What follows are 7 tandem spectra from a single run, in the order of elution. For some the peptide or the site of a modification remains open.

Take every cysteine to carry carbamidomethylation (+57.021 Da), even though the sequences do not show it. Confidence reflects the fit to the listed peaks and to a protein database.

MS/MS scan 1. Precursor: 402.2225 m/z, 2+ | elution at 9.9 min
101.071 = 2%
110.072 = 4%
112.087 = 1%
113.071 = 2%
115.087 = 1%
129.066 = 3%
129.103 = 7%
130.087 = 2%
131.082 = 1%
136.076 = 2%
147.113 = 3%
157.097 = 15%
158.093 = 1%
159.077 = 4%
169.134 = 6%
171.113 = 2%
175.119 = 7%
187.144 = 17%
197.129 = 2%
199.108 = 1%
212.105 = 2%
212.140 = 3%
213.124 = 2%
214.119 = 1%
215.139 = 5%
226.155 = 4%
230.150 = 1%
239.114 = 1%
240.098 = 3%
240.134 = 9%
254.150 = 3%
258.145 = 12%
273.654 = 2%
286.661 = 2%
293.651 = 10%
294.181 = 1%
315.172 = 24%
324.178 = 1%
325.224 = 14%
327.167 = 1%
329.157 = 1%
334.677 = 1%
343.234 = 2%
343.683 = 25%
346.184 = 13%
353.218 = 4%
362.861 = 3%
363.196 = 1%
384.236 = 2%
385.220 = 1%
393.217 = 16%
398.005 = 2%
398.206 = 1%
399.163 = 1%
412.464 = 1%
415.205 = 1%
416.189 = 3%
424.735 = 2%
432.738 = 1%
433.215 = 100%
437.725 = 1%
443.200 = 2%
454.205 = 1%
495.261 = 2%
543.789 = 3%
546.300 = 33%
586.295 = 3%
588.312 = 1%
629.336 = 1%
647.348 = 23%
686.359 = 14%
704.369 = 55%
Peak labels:
m/z 175.12: y1 +R
m/z 346.18: y3 +GN
m/z 433.22: y4 +S
m/z 546.30: y5 +I
m/z 273.65: y5++
m/z 647.35: y6 +T
m/z 324.18: y6++
m/z 704.37: y7 +G
m/z 157.10: b2 +VG
m/z 258.15: b3 +T
m/z 158.09: y1-NH3
m/z 329.16: y3-NH3
m/z 415.21: y4-H2O
m/z 416.19: y4-NH3
m/z 315.17: y6-H2O++
m/z 686.36: y7-H2O
m/z 343.68: y7-H2O++
m/z 240.13: b3-H2O
m/z 353.22: b4-H2O
m/z 129.10: a2
m/z 230.15: a3
m/z 393.22: precursor-H2O++
m/z 131.08: int GT-CO
m/z 159.08: int GT
m/z 187.14: int TI-CO
m/z 197.13: int TI-H2O
m/z 215.14: int TI
m/z 112.09: R-NH3 immonium
Peptide call: VGTISGNR (0.99)
PTMs: none; Formula: C32H58N12O12; Intensity explained: 78%; Protein match: Armadillo repeat-containing X-linked protein 1 (ARMCX1, Q9P291); Protein positions: 129-136

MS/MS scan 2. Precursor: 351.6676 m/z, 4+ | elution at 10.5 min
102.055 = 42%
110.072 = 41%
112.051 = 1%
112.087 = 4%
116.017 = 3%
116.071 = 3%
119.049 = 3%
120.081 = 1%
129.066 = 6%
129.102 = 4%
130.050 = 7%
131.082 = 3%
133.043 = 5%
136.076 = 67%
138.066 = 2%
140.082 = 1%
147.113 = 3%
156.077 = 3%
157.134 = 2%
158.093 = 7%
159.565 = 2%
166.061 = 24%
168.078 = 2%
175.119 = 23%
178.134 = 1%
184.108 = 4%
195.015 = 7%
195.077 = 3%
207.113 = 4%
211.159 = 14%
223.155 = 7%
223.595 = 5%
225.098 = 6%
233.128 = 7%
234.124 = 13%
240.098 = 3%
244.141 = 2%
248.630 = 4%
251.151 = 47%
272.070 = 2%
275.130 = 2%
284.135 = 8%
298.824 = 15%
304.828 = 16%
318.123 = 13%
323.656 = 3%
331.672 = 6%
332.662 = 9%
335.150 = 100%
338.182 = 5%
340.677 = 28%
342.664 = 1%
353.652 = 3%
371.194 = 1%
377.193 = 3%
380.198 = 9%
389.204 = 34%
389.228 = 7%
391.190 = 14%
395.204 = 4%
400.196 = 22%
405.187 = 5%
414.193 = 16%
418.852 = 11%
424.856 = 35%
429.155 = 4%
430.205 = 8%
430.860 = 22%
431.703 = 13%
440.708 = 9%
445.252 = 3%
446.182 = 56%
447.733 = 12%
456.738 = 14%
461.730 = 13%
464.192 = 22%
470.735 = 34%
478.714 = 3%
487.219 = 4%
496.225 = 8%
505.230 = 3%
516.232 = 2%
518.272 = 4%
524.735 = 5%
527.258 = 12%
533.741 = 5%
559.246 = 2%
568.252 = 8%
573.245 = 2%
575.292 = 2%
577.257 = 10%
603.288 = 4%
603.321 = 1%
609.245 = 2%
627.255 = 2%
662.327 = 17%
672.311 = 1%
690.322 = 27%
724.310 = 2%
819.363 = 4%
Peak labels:
m/z 175.12: y1 +R
m/z 335.15: y2 +C
m/z 168.08: y2++
m/z 464.19: y3 +E
m/z 627.26: y4 +Y
m/z 724.31: y5 +P
m/z 440.71: y6++ +R
m/z 505.23: y7++ +E
m/z 533.74: y8++ +G
m/z 577.26: y9++ +S
m/z 430.86: y10+++ +H
m/z 251.15: b2 +IH
m/z 338.18: b3 +S
m/z 395.20: b4 +G
m/z 340.68: b6++ +ER
m/z 389.20: b7++ +P
m/z 470.74: b8++ +Y
m/z 158.09: y1-NH3
m/z 318.12: y2-NH3
m/z 159.57: y2-NH3++
m/z 446.18: y3-H2O
m/z 223.60: y3-H2O++
m/z 609.25: y4-H2O
m/z 353.65: y5-H2O++
m/z 431.70: y6-H2O++
m/z 496.23: y7-H2O++
m/z 524.74: y8-H2O++
m/z 568.25: y9-H2O++
m/z 377.19: b4-H2O
m/z 331.67: b6-H2O++
m/z 380.20: b7-H2O++
m/z 461.73: b8-H2O++
m/z 223.16: a2
m/z 225.10: int HS
m/z 430.21: int SGER
m/z 102.06: E immonium
m/z 110.07: H immonium
m/z 112.09: R-NH3 immonium
m/z 133.04: C(cam) immonium
m/z 136.08: Y immonium
Peptide call: IHSGERPYECR (0.99)
PTMs: only the fixed ones; Formula: C58H90N20O19S; Intensity explained: 62%; Protein match: Zinc finger protein 551 (ZNF551, Q7Z340); Protein positions: 440-450

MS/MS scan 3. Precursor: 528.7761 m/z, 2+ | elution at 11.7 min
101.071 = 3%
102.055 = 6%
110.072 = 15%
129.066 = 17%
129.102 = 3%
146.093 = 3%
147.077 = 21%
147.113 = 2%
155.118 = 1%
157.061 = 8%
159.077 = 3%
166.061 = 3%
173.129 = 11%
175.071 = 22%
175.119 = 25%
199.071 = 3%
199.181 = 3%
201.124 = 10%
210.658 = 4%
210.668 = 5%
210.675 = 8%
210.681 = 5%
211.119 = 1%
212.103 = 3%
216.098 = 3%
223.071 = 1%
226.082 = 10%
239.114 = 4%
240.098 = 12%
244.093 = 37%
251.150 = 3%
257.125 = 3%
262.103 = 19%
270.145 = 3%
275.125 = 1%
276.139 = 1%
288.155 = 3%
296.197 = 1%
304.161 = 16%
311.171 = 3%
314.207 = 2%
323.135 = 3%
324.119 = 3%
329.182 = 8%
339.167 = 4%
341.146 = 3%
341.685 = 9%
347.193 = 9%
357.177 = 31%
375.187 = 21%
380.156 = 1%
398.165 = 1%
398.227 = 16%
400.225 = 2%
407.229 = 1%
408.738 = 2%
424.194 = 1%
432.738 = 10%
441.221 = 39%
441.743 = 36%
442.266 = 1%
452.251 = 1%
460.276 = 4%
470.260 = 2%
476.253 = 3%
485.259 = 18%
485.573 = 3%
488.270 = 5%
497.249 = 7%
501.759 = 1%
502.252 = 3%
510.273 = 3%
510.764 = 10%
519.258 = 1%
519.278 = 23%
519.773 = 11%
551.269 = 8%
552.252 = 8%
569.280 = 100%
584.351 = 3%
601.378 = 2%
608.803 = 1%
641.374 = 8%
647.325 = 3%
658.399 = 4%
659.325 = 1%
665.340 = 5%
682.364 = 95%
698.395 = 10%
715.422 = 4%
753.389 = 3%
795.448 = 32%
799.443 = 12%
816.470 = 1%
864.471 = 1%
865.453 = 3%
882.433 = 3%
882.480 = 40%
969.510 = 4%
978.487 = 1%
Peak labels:
m/z 175.12: y1 +R
m/z 304.16: y2 +Q(deam)
m/z 441.22: y3 +H
m/z 569.28: y4 +Q
m/z 682.36: y5 +I
m/z 341.69: y5++
m/z 795.45: y6 +L
m/z 398.23: y6++
m/z 882.48: y7 +S
m/z 441.74: y7++
m/z 969.51: y8 +S
m/z 485.26: y8++
m/z 175.07: b2 +SS
m/z 262.10: b3 +S
m/z 375.19: b4 +L
m/z 488.27: b5 +I
m/z 753.39: b7 +QH
m/z 882.43: b8 +Q(deam)
m/z 424.19: y3-NH3
m/z 551.27: y4-H2O
m/z 552.25: y4-NH3
m/z 665.34: y5-NH3
m/z 864.47: y7-H2O
m/z 865.45: y7-NH3
m/z 432.74: y7-H2O++
m/z 476.25: y8-H2O++
m/z 157.06: b2-H2O
m/z 244.09: b3-H2O
m/z 357.18: b4-H2O
m/z 470.26: b5-H2O
m/z 147.08: a2
m/z 347.19: a4
m/z 460.28: a5
m/z 519.77: precursor-H2O++
m/z 173.13: int SL-CO
m/z 201.12: int SL
m/z 270.15: int SSL-H2O
m/z 288.16: int SSL
m/z 296.20: int SLI-H2O
m/z 314.21: int SLI
m/z 442.27: int SLIQ
m/z 101.07: Q immonium
m/z 110.07: H immonium
Peptide call: SSSLIQHQ(deam)R (0.70) or SSSLLQHQ(deam)R (0.15) or SSSLIQHER (0.10)

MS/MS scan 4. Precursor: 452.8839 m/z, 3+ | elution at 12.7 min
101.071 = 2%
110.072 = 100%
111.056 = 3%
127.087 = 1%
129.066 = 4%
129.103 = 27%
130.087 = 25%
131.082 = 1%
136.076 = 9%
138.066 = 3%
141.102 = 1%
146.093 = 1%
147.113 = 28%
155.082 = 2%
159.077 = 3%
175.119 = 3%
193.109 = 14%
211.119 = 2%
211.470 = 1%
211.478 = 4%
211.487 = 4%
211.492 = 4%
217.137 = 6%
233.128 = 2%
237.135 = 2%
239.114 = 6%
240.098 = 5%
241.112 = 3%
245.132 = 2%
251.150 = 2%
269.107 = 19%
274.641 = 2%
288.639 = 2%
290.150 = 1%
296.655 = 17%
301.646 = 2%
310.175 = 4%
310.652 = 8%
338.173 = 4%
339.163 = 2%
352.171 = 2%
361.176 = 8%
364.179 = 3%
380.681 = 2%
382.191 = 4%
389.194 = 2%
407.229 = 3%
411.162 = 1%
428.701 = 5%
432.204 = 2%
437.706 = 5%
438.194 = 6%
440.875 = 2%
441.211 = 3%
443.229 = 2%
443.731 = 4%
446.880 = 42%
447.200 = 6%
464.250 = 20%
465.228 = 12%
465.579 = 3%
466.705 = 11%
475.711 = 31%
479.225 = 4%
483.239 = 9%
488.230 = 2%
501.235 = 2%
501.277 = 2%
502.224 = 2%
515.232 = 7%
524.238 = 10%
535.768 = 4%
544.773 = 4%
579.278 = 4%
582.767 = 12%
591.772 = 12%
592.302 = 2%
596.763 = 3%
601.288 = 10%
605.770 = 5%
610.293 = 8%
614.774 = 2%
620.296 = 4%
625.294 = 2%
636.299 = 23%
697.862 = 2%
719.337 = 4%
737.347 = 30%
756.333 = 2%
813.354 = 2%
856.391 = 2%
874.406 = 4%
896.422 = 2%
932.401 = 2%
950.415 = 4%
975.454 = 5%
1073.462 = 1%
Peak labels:
m/z 147.11: y1 +K
m/z 310.18: y2 +Y
m/z 407.23: y3 +P
m/z 464.25: y4 +G
m/z 579.28: y5 +D
m/z 636.30: y6 +G
m/z 737.35: y7 +T
m/z 874.41: y8 +H
m/z 437.71: y8++
m/z 975.45: y9 +T
m/z 488.23: y9++
m/z 544.77: y10++ +I
m/z 610.29: y11++ +M
m/z 269.11: b2 +HM
m/z 382.19: b3 +I
m/z 483.24: b4 +T
m/z 620.30: b5 +H
m/z 310.65: b5++
m/z 361.18: b6++ +T
m/z 447.20: b8++ +GD
m/z 950.42: b9 +G
m/z 475.71: b9++
m/z 524.24: b10++ +P
m/z 605.77: b11++ +Y
m/z 129.10: y1-H2O
m/z 130.09: y1-NH3
m/z 719.34: y7-H2O
m/z 856.39: y8-H2O
m/z 428.70: y8-H2O++
m/z 479.23: y9-H2O++
m/z 535.77: y10-H2O++
m/z 601.29: y11-H2O++
m/z 364.18: b3-H2O
m/z 465.23: b4-H2O
m/z 301.65: b5-H2O++
m/z 352.17: b6-H2O++
m/z 380.68: b7-H2O++
m/z 438.19: b8-H2O++
m/z 932.40: b9-H2O
m/z 466.71: b9-H2O++
m/z 515.23: b10-H2O++
m/z 596.76: b11-H2O++
m/z 241.11: a2
m/z 592.30: a5
m/z 446.88: precursor-H2O+++
m/z 127.09: int GP-CO
m/z 131.08: int TG-CO
m/z 155.08: int GP
m/z 159.08: int TG
m/z 211.12: int TH-CO
m/z 217.14: int MI-CO
m/z 239.11: int TH
m/z 245.13: int MI
m/z 411.16: int HTGD
m/z 110.07: H immonium
m/z 136.08: Y immonium
Peptide call: HMITHTGDGPYK (0.99)
PTMs: none; Formula: C59H89N17O18S; Intensity explained: 79%; Protein match: Zinc finger protein 791 (ZNF791, Q3KP31); Protein positions: 430-441

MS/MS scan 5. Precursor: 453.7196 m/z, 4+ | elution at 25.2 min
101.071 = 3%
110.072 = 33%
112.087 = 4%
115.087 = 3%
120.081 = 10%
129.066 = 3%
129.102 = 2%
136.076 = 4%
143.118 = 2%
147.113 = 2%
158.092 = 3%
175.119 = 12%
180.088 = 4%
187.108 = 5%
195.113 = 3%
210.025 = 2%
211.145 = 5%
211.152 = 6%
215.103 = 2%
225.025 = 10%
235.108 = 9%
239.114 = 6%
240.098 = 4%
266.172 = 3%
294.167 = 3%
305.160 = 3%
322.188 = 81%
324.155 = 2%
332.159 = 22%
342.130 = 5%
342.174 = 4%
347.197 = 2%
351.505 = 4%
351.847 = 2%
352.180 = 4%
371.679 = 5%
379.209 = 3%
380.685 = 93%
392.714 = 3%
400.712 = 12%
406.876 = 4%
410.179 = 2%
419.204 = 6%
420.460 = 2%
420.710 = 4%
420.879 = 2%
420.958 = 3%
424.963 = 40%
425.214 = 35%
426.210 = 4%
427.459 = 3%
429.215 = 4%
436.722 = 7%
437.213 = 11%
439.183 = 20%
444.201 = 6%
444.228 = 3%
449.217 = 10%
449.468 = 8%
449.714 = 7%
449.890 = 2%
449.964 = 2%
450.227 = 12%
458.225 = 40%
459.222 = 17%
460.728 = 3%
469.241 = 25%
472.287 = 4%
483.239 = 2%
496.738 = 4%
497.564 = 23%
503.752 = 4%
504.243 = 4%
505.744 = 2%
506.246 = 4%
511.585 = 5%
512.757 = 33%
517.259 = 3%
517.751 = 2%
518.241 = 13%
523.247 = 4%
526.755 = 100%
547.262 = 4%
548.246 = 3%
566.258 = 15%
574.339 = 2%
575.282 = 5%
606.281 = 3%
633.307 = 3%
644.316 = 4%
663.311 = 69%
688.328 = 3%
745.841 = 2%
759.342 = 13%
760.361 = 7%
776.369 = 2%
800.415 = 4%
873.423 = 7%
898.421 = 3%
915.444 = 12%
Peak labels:
m/z 175.12: y1 +R
m/z 322.19: y2 +F
m/z 437.21: y3 +D
m/z 566.26: y4 +E
m/z 663.31: y5 +P
m/z 332.16: y5++
m/z 760.36: y6 +P
m/z 380.69: y6++
m/z 449.22: y7++ +H
m/z 351.85: y8+++ +R
m/z 633.31: y10++ +PD
m/z 517.26: y12+++ +RQ
m/z 424.96: y13++++ +F
m/z 419.20: b3 +DFR
m/z 547.26: b4 +Q
m/z 644.32: b5 +P
m/z 759.34: b6 +D
m/z 915.44: b7 +R
m/z 458.23: b7++
m/z 526.76: b8++ +H
m/z 351.51: b8+++
m/z 575.28: b9++ +P
m/z 688.33: b11++ +PE
m/z 459.22: b11+++
m/z 745.84: b12++ +D
m/z 497.56: b12+++
m/z 158.09: y1-NH3
m/z 305.16: y2-NH3
m/z 548.25: y4-H2O
m/z 371.68: y6-H2O++
m/z 898.42: b7-NH3
m/z 449.71: b7-NH3++
m/z 517.75: b8-H2O++
m/z 518.24: b8-NH3++
m/z 235.11: a2
m/z 449.47: precursor-NH3++++
m/z 195.11: int PP
m/z 266.17: int RH-CO
m/z 294.17: int RH
m/z 324.16: int PPE
m/z 342.13: int PED
m/z 439.18: int PPED
m/z 506.25: int PDRH
m/z 101.07: Q immonium
m/z 110.07: H immonium
m/z 112.09: R-NH3 immonium
m/z 120.08: F immonium
m/z 425.21: y13++++ M+1
Peptide call: DFRQPDRHPPEDFR (0.99)
PTMs: none; Formula: C79H114N26O24; Intensity explained: 75%; Protein match: RNA-binding protein 12B (RBM12B, Q8IXT5); Protein positions: 546-559

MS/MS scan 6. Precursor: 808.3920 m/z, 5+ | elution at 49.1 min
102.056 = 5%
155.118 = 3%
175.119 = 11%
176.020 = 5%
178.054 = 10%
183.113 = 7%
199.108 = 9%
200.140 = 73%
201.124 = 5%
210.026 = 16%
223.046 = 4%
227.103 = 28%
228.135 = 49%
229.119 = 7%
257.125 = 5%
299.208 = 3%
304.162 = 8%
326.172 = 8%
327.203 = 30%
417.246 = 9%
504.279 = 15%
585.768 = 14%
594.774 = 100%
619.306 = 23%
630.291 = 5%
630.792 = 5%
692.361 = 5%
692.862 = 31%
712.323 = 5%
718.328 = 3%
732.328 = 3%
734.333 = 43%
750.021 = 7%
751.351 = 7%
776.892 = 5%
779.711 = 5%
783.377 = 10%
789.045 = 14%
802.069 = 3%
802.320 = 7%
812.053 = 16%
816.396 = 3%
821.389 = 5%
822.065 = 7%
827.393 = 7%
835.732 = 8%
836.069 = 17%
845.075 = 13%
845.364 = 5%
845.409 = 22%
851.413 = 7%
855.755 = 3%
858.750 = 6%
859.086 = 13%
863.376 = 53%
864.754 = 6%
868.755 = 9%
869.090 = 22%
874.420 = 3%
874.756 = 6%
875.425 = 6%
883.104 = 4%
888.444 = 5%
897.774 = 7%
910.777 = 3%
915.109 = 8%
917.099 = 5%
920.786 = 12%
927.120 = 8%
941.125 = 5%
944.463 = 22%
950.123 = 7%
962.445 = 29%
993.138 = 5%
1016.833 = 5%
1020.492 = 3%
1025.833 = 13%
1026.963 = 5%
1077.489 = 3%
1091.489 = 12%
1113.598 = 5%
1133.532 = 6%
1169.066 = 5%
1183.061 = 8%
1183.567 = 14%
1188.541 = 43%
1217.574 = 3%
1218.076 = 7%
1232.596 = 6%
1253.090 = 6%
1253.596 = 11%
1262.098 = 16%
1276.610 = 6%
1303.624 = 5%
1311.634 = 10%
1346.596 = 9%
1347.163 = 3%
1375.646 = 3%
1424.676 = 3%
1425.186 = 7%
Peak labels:
m/z 175.12: y1 +R
m/z 304.16: y2 +E
m/z 417.25: y3 +L
m/z 504.28: y4 +S
m/z 619.31: y5 +D
m/z 734.33: y6 +D
m/z 863.38: y7 +E
m/z 962.45: y8 +V
m/z 1091.49: y9 +E
m/z 1188.54: y10 +P
m/z 594.77: y10++
m/z 630.29: y11++ +A
m/z 228.14: b2 +NL
m/z 327.20: b3 +V
m/z 864.75: b23+++
m/z 897.77: b24+++ +V
m/z 1425.19: b26++ +SA
m/z 1025.83: b28+++ +PE
m/z 845.36: y7-H2O
m/z 585.77: y10-H2O++
m/z 200.14: a2
m/z 299.21: a3
m/z 183.11: int LS-H2O
m/z 199.11: int PT
m/z 201.12: int LS
m/z 227.10: int PE
m/z 229.12: int EV
m/z 326.17: int PEV
m/z 102.06: E immonium
m/z 630.79: y11++ M+1
Peptide call: NLVGETNEETSMRNPDRPTHLSLVSAPEVEDDSLER via the M+1 peak (0.85) or something unlisted (0.15)
PTMs: none; Formula: C166H270N50O65S; Intensity explained: 54%; Protein match: ATP-dependent RNA helicase DHX8 (DHX8, Q14562); Protein positions: 353-388

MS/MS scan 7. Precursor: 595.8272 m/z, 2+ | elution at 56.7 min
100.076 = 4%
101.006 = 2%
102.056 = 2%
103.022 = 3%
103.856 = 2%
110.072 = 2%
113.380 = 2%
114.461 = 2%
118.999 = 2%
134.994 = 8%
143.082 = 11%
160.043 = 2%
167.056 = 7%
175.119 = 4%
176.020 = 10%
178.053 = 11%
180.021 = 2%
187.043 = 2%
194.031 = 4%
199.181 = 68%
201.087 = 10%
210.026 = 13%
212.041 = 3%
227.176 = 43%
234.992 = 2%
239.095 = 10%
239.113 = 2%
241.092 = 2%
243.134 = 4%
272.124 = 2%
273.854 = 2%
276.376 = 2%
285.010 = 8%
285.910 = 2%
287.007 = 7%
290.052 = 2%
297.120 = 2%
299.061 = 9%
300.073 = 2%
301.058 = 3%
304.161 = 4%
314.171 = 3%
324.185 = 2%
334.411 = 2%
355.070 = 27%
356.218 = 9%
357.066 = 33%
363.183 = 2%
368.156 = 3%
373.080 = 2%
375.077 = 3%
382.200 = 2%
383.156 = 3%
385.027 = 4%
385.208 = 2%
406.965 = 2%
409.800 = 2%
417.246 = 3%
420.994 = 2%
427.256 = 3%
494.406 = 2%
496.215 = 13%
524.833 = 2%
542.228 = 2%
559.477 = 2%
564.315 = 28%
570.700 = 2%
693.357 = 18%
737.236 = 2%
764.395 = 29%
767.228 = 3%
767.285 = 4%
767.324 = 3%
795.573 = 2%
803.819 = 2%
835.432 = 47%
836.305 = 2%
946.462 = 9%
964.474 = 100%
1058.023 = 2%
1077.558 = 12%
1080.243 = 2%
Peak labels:
m/z 175.12: y1 +R
m/z 304.16: y2 +E
m/z 417.25: y3 +L
m/z 564.32: y4 +F
m/z 693.36: y5 +E
m/z 764.40: y6 +A
m/z 835.43: y7 +A
m/z 964.47: y8 +E
m/z 1077.56: y9 +L
m/z 227.18: b2 +LL
m/z 356.22: b3 +E
m/z 427.26: b4 +A
m/z 946.46: y8-H2O
m/z 199.18: a2
m/z 143.08: int AA
m/z 201.09: int EA
m/z 243.13: int LE
m/z 272.12: int EAA
m/z 314.17: int LEA
m/z 385.21: int LEAA
m/z 102.06: E immonium
Peptide call: LLEAAEFLER (0.99)
PTMs: none; Formula: C54H87N13O17; Intensity explained: 61%; Protein match: Max-interacting protein 1 (MXI1, P50539); Protein positions: 12-21

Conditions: Species sampled: Homo sapiens. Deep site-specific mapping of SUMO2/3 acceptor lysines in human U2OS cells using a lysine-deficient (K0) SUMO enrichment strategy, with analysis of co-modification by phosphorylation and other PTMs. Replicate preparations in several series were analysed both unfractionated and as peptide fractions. Sample details: strain: U2OS; material: cells; method: Q Exactive HF; fraction: F2. enzyme=trypsin. The data were collected using HCD fragmentation.